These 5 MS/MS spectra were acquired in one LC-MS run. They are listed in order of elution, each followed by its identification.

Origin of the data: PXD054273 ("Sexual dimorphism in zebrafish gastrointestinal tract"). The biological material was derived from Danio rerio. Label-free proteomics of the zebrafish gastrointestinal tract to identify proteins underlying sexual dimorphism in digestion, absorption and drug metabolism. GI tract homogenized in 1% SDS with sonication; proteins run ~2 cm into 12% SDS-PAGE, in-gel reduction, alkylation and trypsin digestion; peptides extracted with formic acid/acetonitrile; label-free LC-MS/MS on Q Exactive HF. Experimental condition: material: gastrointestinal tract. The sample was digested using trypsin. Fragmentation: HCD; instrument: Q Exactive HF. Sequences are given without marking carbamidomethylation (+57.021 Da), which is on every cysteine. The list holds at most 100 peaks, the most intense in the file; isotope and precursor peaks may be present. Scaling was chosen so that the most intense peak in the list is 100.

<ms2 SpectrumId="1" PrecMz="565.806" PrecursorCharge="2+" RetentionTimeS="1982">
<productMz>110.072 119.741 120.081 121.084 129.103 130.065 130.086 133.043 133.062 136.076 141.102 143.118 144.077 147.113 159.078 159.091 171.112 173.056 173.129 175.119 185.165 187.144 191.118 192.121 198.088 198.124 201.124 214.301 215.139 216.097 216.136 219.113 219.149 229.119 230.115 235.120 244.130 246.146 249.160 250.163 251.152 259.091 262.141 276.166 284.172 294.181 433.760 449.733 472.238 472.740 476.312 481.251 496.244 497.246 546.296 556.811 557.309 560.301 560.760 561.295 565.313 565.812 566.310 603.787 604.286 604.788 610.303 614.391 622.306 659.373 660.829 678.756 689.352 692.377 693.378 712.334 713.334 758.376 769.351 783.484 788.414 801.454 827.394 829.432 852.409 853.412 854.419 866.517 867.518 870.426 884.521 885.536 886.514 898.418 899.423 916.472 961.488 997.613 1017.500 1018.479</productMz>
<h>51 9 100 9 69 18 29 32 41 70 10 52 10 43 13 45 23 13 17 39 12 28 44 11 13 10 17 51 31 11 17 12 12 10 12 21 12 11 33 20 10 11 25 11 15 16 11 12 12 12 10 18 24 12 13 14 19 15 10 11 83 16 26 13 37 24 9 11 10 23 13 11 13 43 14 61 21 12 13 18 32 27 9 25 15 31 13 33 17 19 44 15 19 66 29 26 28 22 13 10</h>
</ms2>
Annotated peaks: 175.12 [y1], 659.37 [y5], 788.41 [y6], 916.47 [y7], 215.14 [b2], 472.24 [b4], 449.73 [y7-H2O 2+], 187.14 [a2]
Assignment: ITQEIEELR, good
Theoretical neutral mass: 1129.5979 Da | Matched intensity: 9% | Protein match: Nesprin-3 (syne3, X1WGA9)

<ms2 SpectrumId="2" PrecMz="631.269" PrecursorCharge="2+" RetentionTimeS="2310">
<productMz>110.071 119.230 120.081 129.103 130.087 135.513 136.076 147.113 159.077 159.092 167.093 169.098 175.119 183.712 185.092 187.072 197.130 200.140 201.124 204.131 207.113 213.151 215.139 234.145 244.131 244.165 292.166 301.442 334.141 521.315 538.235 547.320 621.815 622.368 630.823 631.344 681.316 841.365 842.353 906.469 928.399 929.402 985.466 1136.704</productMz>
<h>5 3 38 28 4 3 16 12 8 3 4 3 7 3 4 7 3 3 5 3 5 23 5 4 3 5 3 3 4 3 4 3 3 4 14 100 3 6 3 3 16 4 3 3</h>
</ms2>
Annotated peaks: 147.11 [y1], 234.15 [y2], 841.37 [y6], 928.40 [y7], 538.24 [y8 2+], 187.07 [b2], 334.14 [b3], 129.10 [y1-H2O], 130.09 [y1-NH3], 159.08 [a2], 110.07 [imm(H)], 120.08 [imm(F)], 136.08 [imm(Y)], 929.40 [y7 isotope]
Assignment: DAFSCFHYSK, firm
Theoretical neutral mass: 1260.5234 Da | Matched intensity: 40% | Protein match: Mitochondrial intermembrane space import and assembly protein 40 (chchd4, Q6DEI8)

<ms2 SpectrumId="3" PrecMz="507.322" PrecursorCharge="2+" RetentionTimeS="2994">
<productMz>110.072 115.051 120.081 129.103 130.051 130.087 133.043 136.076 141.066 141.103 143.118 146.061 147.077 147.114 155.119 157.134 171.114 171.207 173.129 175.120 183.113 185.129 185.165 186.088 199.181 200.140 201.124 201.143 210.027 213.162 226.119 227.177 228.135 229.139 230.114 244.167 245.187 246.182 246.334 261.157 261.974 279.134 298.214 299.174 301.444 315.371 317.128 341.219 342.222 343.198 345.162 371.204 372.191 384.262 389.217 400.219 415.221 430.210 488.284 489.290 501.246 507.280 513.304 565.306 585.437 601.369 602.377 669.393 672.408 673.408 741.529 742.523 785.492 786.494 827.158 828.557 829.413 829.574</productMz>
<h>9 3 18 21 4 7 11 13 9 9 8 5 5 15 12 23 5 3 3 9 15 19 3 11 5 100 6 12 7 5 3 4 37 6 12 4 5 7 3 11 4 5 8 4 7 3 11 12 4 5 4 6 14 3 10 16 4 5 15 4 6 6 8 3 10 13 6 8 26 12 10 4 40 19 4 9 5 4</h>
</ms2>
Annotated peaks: 147.11 [y1], 246.18 [y2], 585.44 [y5], 741.53 [y7], 828.56 [y8], 115.05 [b2], 186.09 [b3], 129.10 [y1-H2O], 130.09 [y1-NH3]
Assignment: GGASGVLLIVK, good
Theoretical neutral mass: 1012.6281 Da | Matched intensity: 12% | Protein match: Triokinase/FMN cyclase (tkfc, Q08CB4)

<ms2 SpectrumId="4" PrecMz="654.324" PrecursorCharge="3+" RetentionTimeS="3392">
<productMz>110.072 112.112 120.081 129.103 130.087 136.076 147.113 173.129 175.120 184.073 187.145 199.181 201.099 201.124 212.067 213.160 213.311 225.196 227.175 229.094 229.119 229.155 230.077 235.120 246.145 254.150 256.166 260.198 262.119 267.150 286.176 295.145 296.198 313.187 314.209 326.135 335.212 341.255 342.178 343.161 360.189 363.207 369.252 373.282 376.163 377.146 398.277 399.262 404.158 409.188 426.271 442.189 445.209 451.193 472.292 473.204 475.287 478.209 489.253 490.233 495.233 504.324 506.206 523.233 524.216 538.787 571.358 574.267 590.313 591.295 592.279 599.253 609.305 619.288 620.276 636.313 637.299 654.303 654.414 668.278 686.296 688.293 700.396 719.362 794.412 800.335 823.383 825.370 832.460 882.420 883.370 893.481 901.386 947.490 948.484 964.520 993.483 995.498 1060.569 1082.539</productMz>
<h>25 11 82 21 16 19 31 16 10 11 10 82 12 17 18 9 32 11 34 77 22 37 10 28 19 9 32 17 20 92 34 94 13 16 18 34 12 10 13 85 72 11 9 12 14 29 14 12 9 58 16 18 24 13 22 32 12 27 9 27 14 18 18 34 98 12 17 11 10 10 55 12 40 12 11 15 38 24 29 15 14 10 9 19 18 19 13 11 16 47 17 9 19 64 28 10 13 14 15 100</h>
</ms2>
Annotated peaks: 147.11 [y1], 260.20 [y2], 373.28 [y3], 187.15 [y3 2+], 504.32 [y4], 832.46 [y7], 947.49 [y8], 1060.57 [y9], 235.12 [b2], 599.25 [b5], 686.30 [b6], 800.34 [b7], 901.39 [b8], 451.19 [b8 2+], 129.10 [y1-H2O], 130.09 [y1-NH3], 668.28 [b6-H2O], 883.37 [b8-H2O], 442.19 [b8-H2O 2+], 110.07 [imm(H)], 136.08 [imm(Y)]
Assignment: HPSYNSNTLDNDVMLIK, good
Theoretical neutral mass: 1959.9360 Da | Matched intensity: 16% | Protein match: trypsin (prss1, Q561Z7)
Apparently also in the isolation window: LISLYEDAGISK, 2+, precursor 654.86. Ions: 227.18 [b2], 314.21 [b3], 475.29 [y5], 590.31 [y6], 719.36 [y7], 882.42 [y8], 1082.54 [y10]

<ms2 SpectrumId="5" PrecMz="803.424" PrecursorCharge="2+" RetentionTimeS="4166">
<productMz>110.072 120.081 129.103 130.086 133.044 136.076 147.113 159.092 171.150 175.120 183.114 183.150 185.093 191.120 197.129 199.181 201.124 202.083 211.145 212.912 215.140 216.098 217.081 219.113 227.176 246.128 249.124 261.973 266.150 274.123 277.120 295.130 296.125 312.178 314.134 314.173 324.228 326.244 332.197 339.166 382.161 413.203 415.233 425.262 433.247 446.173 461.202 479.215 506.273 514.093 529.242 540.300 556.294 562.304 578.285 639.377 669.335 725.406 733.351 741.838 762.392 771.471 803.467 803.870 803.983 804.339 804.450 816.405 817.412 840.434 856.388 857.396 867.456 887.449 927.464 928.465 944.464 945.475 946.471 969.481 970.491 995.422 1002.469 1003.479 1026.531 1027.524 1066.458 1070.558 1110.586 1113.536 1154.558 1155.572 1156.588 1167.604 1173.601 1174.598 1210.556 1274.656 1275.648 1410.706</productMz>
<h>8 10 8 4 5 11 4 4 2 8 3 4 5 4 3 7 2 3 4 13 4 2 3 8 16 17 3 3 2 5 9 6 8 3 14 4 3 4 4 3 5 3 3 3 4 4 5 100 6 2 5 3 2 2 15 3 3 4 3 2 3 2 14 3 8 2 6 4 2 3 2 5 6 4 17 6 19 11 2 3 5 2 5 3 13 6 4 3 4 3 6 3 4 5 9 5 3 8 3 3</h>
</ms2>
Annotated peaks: 175.12 [y1], 312.18 [y2], 425.26 [y3], 725.41 [y6], 840.43 [y7], 927.46 [y8], 1026.53 [y9], 1173.60 [y10], 1274.66 [y11], 219.11 [b2], 332.20 [b3], 433.25 [b4], 415.23 [b4-H2O], 562.30 [b5-H2O], 191.12 [a2], 110.07 [imm(H)], 120.08 [imm(F)], 928.47 [y8 isotope], 1174.60 [y10 isotope]
Assignment: AFITFVSDNSVLHR, firm
Theoretical neutral mass: 1604.8311 Da | Matched intensity: 20% | Protein match: Choline transporter-like protein (slc44a1a, F1Q9M4)